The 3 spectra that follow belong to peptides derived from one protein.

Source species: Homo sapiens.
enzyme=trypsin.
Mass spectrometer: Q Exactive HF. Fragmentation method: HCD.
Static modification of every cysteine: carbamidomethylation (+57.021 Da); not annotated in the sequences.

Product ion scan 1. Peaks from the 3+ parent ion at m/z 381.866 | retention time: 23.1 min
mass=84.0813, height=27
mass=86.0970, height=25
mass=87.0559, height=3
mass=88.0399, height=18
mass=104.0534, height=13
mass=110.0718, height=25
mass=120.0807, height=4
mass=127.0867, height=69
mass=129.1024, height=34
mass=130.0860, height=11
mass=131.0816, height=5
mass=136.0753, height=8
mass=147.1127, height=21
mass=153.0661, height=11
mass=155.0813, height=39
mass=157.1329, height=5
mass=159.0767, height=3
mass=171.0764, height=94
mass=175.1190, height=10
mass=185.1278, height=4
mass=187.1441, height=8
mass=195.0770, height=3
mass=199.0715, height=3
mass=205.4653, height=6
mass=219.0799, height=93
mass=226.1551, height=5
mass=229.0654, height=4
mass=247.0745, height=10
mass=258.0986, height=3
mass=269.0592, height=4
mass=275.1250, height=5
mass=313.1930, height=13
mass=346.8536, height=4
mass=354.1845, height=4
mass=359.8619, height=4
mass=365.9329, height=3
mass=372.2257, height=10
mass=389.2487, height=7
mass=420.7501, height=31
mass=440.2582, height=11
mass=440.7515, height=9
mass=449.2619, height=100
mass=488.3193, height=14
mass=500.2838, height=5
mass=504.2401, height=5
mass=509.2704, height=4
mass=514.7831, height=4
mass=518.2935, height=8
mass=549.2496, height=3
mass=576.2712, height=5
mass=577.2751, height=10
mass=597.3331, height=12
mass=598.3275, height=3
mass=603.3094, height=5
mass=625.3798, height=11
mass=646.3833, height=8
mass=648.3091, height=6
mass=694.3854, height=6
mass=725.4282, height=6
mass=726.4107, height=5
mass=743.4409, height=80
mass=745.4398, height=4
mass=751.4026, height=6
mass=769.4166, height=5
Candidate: DMGPPKENKK (confidence 0.99)
Marked peaks: 449.2619 (y8++), 219.0799 (a2), 743.4409 (y6), 127.0867 (internal-GP-CO), 155.0813 (internal-GP), 129.1024 (y1-H2O), 420.7501 (y7++), 84.0813 (Imm-K-NH3), 147.1127 (y1), 88.0399 (a1), 104.0534 (Imm-M), 597.3331 (internal-PKENK), 440.2582 (y8-H2O++), 130.0860 (y1-NH3), 247.0745 (b2), 372.2257 (y6++), 440.7515 (y8-NH3++), 646.3833 (y5), 518.2935 (y4), 389.2487 (y3), 725.4282 (y6-H2O), 694.3854 (internal-PPKENK), 726.4107 (y6-NH3), 500.2838 (y4-H2O), 226.1551 (internal-PK), 229.0654 (b2-H2O), 514.7831 (y9++), 87.0559 (Imm-N)

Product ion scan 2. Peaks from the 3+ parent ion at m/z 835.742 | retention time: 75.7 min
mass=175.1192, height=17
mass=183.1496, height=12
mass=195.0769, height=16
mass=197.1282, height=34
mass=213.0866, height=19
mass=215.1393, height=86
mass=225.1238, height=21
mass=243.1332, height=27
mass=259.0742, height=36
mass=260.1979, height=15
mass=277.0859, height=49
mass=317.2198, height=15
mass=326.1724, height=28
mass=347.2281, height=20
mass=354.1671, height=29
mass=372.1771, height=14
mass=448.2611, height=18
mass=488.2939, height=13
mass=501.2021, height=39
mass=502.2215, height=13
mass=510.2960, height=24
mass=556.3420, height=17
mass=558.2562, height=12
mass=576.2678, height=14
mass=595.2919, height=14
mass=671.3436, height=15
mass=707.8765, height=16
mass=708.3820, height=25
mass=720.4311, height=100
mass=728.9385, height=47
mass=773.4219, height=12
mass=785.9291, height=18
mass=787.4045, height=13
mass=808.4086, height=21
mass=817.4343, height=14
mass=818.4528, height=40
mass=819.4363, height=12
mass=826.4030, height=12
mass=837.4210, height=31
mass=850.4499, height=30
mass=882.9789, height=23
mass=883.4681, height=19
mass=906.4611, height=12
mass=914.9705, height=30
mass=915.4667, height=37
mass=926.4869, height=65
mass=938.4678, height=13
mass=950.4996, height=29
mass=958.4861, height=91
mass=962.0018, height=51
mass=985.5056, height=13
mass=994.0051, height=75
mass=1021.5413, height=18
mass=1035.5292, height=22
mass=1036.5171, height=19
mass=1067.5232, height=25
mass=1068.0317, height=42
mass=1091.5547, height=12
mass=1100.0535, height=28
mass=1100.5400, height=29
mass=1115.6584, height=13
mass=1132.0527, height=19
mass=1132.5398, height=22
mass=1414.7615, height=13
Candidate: EIEM[+15.9949]ASEERPPAQALEIM[+15.9949]MGLK (confidence 0.95)
Marked peaks: 958.4861 (y17++), 215.1393 (a2), 994.0051 (y18++), 926.4869 (y17-CH4SO++), 962.0018 (y18-CH4SO++), 277.0859 (internal-EM[+15.9949]), 1068.0317 (y19++ 13C), 818.4528 (y15-CH4SO++), 501.2021 (b4-H2O), 915.4667 (y16++ 13C), 259.0742 (internal-EM[+15.9949]-H2O), 837.4210 (y7), 850.4499 (y15++), 914.9705 (y16++), 354.1671 (b3-H2O), 950.4996 (y8), 243.1332 (b2), 1067.5232 (y19++), 708.3820 (y6), 1035.5292 (y19-CH4SO++), 225.1238 (b2-H2O), 1132.0527 (y20++), 448.2611 (y4), 785.9291 (y14++), 1021.5413 (y9), 707.8765 (y13++), 317.2198 (y3), 260.1979 (y2), 595.2919 (y5), 372.1771 (b3), 1414.7615 (y13), 906.4611 (y16-NH3++), 773.4219 (y7-CH4SO)

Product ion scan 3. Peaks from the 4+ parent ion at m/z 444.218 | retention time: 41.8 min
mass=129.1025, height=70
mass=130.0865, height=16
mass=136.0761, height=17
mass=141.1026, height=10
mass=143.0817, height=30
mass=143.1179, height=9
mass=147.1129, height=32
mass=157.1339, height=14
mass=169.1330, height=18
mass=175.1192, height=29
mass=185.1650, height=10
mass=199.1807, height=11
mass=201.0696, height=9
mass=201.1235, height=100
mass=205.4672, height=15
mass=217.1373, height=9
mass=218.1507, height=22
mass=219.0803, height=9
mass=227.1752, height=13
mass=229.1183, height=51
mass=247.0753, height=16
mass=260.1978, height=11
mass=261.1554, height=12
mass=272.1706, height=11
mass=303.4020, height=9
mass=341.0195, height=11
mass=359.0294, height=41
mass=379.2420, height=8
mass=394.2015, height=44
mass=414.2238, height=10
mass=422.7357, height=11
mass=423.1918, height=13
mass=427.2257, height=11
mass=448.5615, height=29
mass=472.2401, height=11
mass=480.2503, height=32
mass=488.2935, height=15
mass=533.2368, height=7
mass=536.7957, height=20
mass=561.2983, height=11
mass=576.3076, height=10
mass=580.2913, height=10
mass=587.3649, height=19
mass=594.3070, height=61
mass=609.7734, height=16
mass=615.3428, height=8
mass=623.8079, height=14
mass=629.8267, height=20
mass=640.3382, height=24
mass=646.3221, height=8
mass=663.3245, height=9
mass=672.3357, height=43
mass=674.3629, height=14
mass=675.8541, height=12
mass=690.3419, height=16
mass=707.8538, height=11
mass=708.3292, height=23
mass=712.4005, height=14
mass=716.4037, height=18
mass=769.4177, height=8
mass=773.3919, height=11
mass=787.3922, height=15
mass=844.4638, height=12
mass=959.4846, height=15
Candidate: MDLAPSKDM[+15.9949]GPPKENK (confidence 0.99)
Marked peaks: 129.1025 (y1-H2O), 672.3357 (y12++), 147.1129 (y1), 448.5615 (y12+++), 640.3382 (y12-CH4SO++), 130.0865 (y1-NH3), 247.0753 (b2), 623.8079 (y11++), 712.4005 (y6), 675.8541 (y13-CH4SO++), 261.1554 (y2), 472.2401 (y13+++), 707.8538 (y13++), 580.2913 (y10++), 219.0803 (a2), 663.3245 (y12-H2O++), 769.4177 (y7), 615.3428 (y5)

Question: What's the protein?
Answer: Microtubule-associated protein 4 (MAP4, P27816).

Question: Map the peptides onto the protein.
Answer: EIEMASEERPPAQALEIMMGLK (225-246), MDLAPSKDMGPPKENK (362-377), DMGPPKENKK (369-378).

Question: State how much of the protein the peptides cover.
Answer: The peptides cover 39 of the 1152 residues, i.e. 3%.